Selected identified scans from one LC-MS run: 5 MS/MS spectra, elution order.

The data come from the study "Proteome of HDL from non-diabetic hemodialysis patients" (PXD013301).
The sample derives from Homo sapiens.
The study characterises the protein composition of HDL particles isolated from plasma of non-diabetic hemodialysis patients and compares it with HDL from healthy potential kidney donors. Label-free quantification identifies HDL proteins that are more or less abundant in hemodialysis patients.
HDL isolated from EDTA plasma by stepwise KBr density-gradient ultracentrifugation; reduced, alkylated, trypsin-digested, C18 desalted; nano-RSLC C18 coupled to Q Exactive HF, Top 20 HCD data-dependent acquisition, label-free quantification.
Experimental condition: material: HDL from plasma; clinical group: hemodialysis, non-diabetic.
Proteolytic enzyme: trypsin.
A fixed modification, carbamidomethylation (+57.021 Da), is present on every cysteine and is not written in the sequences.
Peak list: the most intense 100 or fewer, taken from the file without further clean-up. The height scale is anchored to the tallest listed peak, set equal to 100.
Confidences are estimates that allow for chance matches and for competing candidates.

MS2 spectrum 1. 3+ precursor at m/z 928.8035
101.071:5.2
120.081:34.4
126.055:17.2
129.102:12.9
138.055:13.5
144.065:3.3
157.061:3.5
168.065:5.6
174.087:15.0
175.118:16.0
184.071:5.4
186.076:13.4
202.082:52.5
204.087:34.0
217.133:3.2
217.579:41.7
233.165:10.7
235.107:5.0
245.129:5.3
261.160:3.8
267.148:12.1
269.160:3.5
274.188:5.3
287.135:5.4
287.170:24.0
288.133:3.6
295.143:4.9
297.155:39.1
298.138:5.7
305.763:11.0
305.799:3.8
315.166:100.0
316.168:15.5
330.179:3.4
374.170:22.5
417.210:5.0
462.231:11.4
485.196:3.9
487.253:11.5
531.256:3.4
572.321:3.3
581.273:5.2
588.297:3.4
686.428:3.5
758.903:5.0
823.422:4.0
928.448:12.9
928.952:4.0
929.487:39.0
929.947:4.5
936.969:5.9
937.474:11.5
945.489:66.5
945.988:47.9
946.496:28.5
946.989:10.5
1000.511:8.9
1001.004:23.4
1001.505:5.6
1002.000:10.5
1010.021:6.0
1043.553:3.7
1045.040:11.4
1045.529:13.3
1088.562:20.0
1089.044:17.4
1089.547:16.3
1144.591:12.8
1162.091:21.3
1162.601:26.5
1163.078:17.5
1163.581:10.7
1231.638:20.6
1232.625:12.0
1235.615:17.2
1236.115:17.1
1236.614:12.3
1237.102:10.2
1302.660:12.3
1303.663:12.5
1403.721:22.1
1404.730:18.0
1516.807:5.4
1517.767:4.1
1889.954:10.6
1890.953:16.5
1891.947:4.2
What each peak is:
- y1 +R, 175.12
- y2 +V, 274.19
- y6, 686.43
- y9 +NNE, 1043.55
- y10 +T, 1144.59
- y11 +S, 1231.64
- y12 +A, 1302.66
- y13 +T, 1403.72
- y14 +I, 1516.81
- y14 2+, 758.90
- y15 2+ +E, 823.42
- y17 +PF, 1889.95
- y17 2+, 945.49
- y19 2+ +AQ, 1045.04
- y20 2+ +S, 1088.56
- y21 2+ +F, 1162.09
- y22 2+ +F, 1235.62
- b2 +NS, 202.08
- b3 +L, 315.17
- b4 +F, 462.23
- y17-NH3 2+, 936.97
- y18-H2O 2+, 1000.51
- y18-NH3 2+, 1001.00
- b2-H2O, 184.07
- b3-H2O, 297.16
- b3-NH3, 298.14
- a2, 174.09
- a3, 287.17
- int. PF-CO, 217.13
- int. LF-CO, 233.17
- int. FS, 235.11
- int. PF, 245.13
- int. LF, 261.16
- int. FF-CO, 267.15
- int. SAQ, 287.14
- int. FF, 295.14
- int. PFE, 374.17
- int. PFEI, 487.25
- int. PFEIT, 588.30
- immonium Q, 101.07
- immonium F, 120.08
- b3 iso1, 316.17
- y17-NH3 2+ iso1, 937.47
- y17 2+ iso1, 945.99
- y17 2+ iso2, 946.50
- y18-NH3 2+ iso1, 1001.51
- y18-NH3 2+ iso2, 1002.00
- y21 2+ iso1, 1162.60
- y22 2+ iso1, 1236.12
- y22 2+ iso2, 1236.61
- y12 iso1, 1303.66
- y13 iso1, 1404.73
- y17 iso1, 1890.95
- y17 iso2, 1891.95
Top hit: NSLFFSAQPFEITASTNNEGNLKVR
Chance of being right: 99%

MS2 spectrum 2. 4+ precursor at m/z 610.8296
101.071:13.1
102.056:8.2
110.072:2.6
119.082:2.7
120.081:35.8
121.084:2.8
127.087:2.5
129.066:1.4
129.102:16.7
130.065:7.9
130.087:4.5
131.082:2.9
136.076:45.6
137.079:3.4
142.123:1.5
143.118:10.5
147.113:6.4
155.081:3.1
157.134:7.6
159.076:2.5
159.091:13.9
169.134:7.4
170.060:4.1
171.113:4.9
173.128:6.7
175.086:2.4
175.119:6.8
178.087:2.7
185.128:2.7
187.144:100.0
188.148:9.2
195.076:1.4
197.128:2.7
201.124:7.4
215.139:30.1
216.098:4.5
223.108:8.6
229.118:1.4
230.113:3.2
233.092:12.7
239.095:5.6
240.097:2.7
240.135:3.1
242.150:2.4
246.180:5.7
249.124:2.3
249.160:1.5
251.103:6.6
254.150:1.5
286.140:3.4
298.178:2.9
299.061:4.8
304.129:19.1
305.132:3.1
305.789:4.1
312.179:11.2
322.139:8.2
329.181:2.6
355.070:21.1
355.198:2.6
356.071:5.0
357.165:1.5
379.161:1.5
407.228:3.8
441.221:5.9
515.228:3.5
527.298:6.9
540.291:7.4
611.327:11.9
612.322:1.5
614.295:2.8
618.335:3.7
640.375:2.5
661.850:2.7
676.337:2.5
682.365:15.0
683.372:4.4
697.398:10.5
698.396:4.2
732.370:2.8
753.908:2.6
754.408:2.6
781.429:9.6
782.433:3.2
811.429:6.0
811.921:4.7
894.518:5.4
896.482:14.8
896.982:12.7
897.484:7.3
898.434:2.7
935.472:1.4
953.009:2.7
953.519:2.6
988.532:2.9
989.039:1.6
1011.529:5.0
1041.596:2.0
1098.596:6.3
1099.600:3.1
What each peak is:
- y1 +R, 175.12
- y2 +H, 312.18
- y3 +E, 441.22
- y4 +V, 540.29
- y6 +AA, 682.37
- y7 +V, 781.43
- y8 +I, 894.52
- y9 +F, 1041.60
- y10 +G, 1098.60
- y11 2+ +H, 618.34
- y12 2+ +S, 661.85
- y14 2+ +LA, 753.91
- y15 2+ +D, 811.43
- y17 2+ +GI, 896.48
- y18 2+ +I, 953.01
- y19 2+ +A, 988.53
- b2 +TL, 215.14
- b2-H2O, 197.13
- a2, 187.14
- int. SA-CO, 131.08
- int. IG-CO, 143.12
- int. AI-CO, 157.13
- int. SA, 159.08
- int. IG, 171.11
- int. AI, 185.13
- int. ID-CO, 201.12
- int. YS-CO, 223.11
- int. ID, 229.12
- int. YS-H2O, 233.09
- int. AIG, 242.15
- int. YS, 251.10
- int. GID, 286.14
- int. YSA-H2O, 304.13
- int. YSA, 322.14
- int. SAIG, 329.18
- immonium E, 102.06
- immonium H, 110.07
- immonium F, 120.08
- immonium Y, 136.08
- immonium F iso1, 121.08
- immonium Y iso1, 137.08
- a2 iso1, 188.15
- int. YSA-H2O iso1, 305.13
- y6 iso1, 683.37
- y14 2+ iso1, 754.41
- y7 iso1, 782.43
- y17 2+ iso1, 896.98
- y17 2+ iso2, 897.48
- y19 2+ iso1, 989.04
- y10 iso1, 1099.60
Top hit: TLYSAIGIDLASHGFIVAAVEHR
Chance of being right: 99%

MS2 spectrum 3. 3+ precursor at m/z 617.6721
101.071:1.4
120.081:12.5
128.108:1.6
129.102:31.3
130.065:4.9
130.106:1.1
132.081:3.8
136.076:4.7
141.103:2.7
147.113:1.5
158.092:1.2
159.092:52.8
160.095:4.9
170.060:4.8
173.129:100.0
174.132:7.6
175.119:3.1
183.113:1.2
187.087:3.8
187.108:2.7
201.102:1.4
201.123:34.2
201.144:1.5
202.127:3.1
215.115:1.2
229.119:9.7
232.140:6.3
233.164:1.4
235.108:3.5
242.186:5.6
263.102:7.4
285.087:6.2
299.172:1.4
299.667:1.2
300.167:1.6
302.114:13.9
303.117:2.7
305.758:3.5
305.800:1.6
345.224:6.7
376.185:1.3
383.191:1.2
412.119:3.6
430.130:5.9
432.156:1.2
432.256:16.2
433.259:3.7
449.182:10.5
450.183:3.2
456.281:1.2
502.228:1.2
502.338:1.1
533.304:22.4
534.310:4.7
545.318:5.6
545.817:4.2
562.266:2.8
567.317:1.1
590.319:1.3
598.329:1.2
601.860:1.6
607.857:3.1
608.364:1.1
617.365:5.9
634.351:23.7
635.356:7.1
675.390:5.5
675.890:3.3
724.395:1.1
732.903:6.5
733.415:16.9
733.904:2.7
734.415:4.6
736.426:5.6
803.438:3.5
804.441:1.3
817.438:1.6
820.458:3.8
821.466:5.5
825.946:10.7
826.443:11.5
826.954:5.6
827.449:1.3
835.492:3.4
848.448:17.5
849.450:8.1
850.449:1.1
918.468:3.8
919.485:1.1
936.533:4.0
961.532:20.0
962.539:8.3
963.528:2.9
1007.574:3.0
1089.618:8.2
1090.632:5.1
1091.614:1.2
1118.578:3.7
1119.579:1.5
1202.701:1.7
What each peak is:
- y1 +R, 175.12
- y2 +G, 232.14
- y3 +I, 345.22
- y4 +S, 432.26
- y5 +T, 533.30
- y6 +T, 634.35
- y7 +V, 733.42
- y8 +D, 848.45
- y9 +L, 961.53
- y10 +K, 1089.62
- y10 2+, 545.32
- y11 +L, 1202.70
- y11 2+, 601.86
- y12 2+ +F, 675.39
- y13 2+ +D, 732.90
- y14 2+ +W, 825.95
- b2 +SL, 201.12
- b4 +WD, 502.23
- b9, 1118.58
- y1-NH3, 158.09
- y2-NH3, 215.12
- y13-NH3 2+, 724.40
- y14-NH3 2+, 817.44
- b2-H2O, 183.11
- a2, 173.13
- int. DF-CO, 235.11
- int. LK, 242.19
- int. DF, 263.10
- int. WD, 302.11
- int. DFL, 376.19
- int. WDF, 449.18
- int. KLDV, 456.28
- int. FLKL, 502.34
- int. LWDF, 562.27
- immonium F, 120.08
- immonium W, 159.09
- immonium W iso1, 160.10
- a2 iso1, 174.13
- b2 iso1, 202.13
- int. WD iso1, 303.12
- y4 iso1, 433.26
- int. WDF iso1, 450.18
- y5 iso1, 534.31
- y10 2+ iso1, 545.82
- y6 iso1, 635.36
- y12 2+ iso1, 675.89
- y7 iso1, 734.42
- y14 2+ iso1, 826.44
- y8 iso1, 849.45
- y8 iso2, 850.45
- y9 iso1, 962.54
- b9 iso1, 1119.58
Top hit: SLWDFLKLDVTTSIGR
Chance of being right: 99%
Another precursor seems to contribute: DLATVYVDVLK [z=2] - y1 147.11, b2 229.12, y6 736.43, y7 835.49, y8 936.53, y9 1007.57

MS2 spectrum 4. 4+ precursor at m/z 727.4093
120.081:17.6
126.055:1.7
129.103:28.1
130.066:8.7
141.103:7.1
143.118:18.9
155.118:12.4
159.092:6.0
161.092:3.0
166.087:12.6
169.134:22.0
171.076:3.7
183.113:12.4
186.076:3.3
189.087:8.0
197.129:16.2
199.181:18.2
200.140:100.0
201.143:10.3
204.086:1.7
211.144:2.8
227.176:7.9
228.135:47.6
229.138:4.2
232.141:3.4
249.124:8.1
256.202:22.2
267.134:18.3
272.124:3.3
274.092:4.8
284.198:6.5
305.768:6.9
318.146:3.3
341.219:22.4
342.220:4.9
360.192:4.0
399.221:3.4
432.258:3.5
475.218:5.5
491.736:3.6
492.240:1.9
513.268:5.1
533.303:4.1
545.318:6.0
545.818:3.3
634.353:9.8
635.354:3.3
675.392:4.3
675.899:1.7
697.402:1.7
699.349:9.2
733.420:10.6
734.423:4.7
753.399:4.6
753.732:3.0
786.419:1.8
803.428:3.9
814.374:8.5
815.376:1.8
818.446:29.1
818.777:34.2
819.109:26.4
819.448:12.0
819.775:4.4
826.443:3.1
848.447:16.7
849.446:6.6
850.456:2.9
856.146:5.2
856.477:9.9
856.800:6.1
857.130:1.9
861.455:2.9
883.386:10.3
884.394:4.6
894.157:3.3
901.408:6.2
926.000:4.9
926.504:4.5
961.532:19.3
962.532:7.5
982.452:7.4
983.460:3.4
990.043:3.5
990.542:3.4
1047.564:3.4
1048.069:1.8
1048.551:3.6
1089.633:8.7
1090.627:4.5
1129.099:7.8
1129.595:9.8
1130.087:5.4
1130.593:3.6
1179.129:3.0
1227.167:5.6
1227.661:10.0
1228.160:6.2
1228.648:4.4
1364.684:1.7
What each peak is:
- y2 +GR, 232.14
- y4 +SI, 432.26
- y5 +T, 533.30
- y6 +T, 634.35
- y7 +V, 733.42
- y8 +D, 848.45
- y9 +L, 961.53
- y10 +K, 1089.63
- y10 2+, 545.32
- y12 2+ +FL, 675.39
- y16 2+, 926.00
- y17 2+ +K, 990.04
- y18 2+ +D, 1047.56
- y19 2+ +Y, 1129.10
- y21 2+ +PV, 1227.17
- y21 3+, 818.45
- y22 3+ +L, 856.15
- b2 +NI, 228.14
- b3 +I, 341.22
- b20-NH3 2+, 1179.13
- a2, 200.14
- int. TS-CO, 161.09
- int. PV-CO, 169.13
- int. TS-H2O, 171.08
- int. TS, 189.09
- int. PV, 197.13
- int. II-CO, 199.18
- int. LP, 211.14
- int. II, 227.18
- int. PVY, 360.19
- int. PVYD, 475.22
- immonium F, 120.08
- immonium W, 159.09
- a2 iso1, 201.14
- b2 iso1, 229.14
- b3 iso1, 342.22
- y10 2+ iso1, 545.82
- y6 iso1, 635.35
- y12 2+ iso1, 675.90
- y7 iso1, 734.42
- y21 3+ iso1, 818.78
- y21 3+ iso2, 819.11
- y21 3+ iso3, 819.45
- y8 iso1, 849.45
- y8 iso2, 850.46
- y22 3+ iso1, 856.48
- y16 2+ iso1, 926.50
- y9 iso1, 962.53
- y17 2+ iso1, 990.54
- y18 2+ iso1, 1048.07
- y10 iso1, 1090.63
- y19 2+ iso1, 1129.60
- y19 2+ iso2, 1130.09
- y19 2+ iso3, 1130.59
- y21 2+ iso1, 1227.66
- y21 2+ iso2, 1228.16
Top hit: NIILPVYDKSLWDFLKLDVTTSIGR
Chance of being right: 99%

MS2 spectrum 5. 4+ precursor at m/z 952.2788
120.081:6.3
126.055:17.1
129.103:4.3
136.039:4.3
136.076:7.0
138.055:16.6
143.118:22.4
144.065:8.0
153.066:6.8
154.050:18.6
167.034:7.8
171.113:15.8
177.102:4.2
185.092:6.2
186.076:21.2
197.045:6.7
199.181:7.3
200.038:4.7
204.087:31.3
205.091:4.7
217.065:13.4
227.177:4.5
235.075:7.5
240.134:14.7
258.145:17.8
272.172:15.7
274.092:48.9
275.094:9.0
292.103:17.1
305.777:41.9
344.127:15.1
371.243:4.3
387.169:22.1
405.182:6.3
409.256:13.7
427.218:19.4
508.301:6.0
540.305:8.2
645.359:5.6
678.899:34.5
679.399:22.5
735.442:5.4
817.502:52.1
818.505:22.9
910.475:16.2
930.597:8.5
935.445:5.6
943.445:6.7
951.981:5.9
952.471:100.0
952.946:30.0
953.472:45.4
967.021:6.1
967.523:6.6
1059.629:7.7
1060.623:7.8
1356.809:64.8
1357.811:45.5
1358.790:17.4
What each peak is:
- y2 +PR, 272.17
- y3 +V, 371.24
- y4 +H, 508.30
- y7 +PVL, 817.50
- y7 2+, 409.26
- y8 +L, 930.60
- y9 +E, 1059.63
- y12 +PSL, 1356.81
- y12 2+, 678.90
- y13 2+ +L, 735.44
- b2 +AV, 171.11
- b3 +S, 258.15
- b4 +M[Oxidation], 405.18
- b3-H2O, 240.13
- b4-H2O, 387.17
- a2, 143.12
- int. PS, 185.09
- int. IL-CO, 199.18
- int. SM[Oxidation]-H2O, 217.07
- int. IL, 227.18
- int. SM[Oxidation], 235.08
- int. PSLE, 427.22
- int. PSLEL, 540.31
- int. PSFSIL, 645.36
- immonium F, 120.08
- immonium Y, 136.08
- y12 2+ iso1, 679.40
- y7 iso1, 818.51
- y12 iso1, 1357.81
Top hit: AVSM[Oxidation]PSFSILGSDVRVPSYTLILPSLELPVLHVPR
Chance of being right: 90%